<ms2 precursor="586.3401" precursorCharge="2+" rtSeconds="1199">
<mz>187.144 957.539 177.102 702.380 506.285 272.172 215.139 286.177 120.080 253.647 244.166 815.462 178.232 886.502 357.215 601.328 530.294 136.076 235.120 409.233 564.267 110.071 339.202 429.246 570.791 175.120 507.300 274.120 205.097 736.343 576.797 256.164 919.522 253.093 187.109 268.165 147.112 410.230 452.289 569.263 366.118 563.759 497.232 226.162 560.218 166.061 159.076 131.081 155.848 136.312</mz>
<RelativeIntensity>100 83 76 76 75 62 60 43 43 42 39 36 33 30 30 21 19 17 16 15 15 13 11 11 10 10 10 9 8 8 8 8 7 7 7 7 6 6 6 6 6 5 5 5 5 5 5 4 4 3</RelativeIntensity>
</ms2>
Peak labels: 147.112 [y1], 244.166 [y2], 429.246 [y4], 530.294 [y5], 601.328 [y6], 702.380 [y7], 815.462 [y8], 886.502 [y9], 957.539 [y10], 215.139 [b2], 286.177 [b3], 357.215 [b4], 268.165 [b3-H2O], 339.202 [b4-H2O], 452.289 [b5-H2O], 187.144 [a2], 131.081 [internal-TG-CO], 159.076 [internal-TG], 256.164 [internal-LAA]
Sequences that fit:
1. TLAAITATGQPK, 0.99
Mods: none; Formula: C51H90N14O17; Mass error: +4.1 ppm; Intensity explained: 52%; Backbone bonds with an ion: 9 of 11; Protein: Uncharacterized protein (I4F81_008259, A0ACC3C6Z7); Observed mass: 1170.666 Da

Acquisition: The sample under study is from Pyropia haitanensis. The sample: material: thalli; treatment: desiccation to 5% relative water content. Enzyme used for proteolysis: trypsin. Spectra were acquired by HCD fragmentation; the instrument was Orbitrap Fusion Lumos.